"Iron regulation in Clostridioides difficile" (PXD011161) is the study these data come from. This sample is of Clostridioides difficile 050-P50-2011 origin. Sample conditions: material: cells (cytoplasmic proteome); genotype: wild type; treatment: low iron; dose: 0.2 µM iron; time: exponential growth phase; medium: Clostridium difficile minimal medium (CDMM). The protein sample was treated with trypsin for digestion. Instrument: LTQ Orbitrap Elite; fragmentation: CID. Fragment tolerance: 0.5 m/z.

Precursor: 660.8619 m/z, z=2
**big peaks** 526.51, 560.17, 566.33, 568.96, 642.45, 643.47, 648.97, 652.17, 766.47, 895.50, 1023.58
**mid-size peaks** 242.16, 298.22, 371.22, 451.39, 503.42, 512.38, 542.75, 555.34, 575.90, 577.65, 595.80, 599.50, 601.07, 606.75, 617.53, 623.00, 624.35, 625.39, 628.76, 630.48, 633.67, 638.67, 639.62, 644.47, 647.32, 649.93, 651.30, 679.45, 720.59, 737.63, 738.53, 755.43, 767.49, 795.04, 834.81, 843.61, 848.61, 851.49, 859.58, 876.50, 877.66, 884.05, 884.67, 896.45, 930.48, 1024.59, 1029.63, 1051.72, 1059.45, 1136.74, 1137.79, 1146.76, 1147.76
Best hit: AIIQESIDYIR - 0.99
Calculated monoisotopic mass: 1319.7085 Da | Intensity explained: 54% | Cleavages seen: 8 of 10 | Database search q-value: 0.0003 | Organism: Clostridioides difficile | Neutral mass: 1319.709 Da
Peak labels: 451.39 -> y(3), 566.33 -> y(4), 679.45 -> y(5), 766.47 -> y(6), 895.50 -> y(7), 1023.58 -> y(8), 512.38 -> y(8)(2+), 1136.74 -> y(9), 568.96 -> y(9)(2+), 298.22 -> b(3), 555.34 -> b(5), 642.45 -> b(6), 755.43 -> b(7), 1146.76 -> b(10), 503.42 -> y(8)-18(2+), 624.35 -> b(6)-18, 625.39 -> b(6)-17 or y(10)(2+), 652.17 -> precursor-18(2+), 767.49 -> y(6) isotope, 896.45 -> y(7) isotope, 1024.59 -> y(8) isotope, 1137.79 -> y(9) isotope, 1147.76 -> b(10) isotope